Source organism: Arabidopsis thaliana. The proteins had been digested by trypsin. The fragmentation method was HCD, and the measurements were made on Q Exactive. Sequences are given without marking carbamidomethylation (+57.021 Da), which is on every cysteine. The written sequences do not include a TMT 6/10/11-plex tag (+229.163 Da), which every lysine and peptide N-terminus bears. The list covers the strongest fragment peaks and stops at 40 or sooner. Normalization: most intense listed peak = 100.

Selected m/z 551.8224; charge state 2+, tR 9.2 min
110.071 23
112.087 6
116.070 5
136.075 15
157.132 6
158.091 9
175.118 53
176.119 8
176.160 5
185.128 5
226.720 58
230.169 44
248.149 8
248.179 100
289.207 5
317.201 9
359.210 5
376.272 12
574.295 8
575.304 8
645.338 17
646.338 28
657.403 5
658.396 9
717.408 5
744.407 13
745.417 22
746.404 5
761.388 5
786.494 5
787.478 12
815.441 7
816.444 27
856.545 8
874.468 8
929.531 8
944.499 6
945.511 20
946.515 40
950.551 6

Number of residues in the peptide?
8 residues.

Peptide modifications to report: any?
No, none to report.

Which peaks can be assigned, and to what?
112.09 (imm(R-NH3)); 158.09 (y1-NH3); 175.12 (y1); 176.12 (y1 M+1); 230.17 (tag ion); 289.21 (a1); 317.20 (b1); 574.30 (b3); 645.34 (b4); 657.40 (y6); 744.41 (b5); 815.44 (b6)

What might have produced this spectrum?
SEQAVALR, probability 0.99

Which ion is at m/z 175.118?
The peak at m/z 175.118 is the ion y1, which here means the last residue (R), charge 1+.

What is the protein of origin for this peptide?
Probable pectinesterase/pectinesterase inhibitor 35 (PME35, Q9LYT5), residues 330 to 337 (other genes whose proteins hold it: 2).

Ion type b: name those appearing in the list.
b1, b3, b4, b5 and b6.

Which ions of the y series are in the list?
y1 and y6.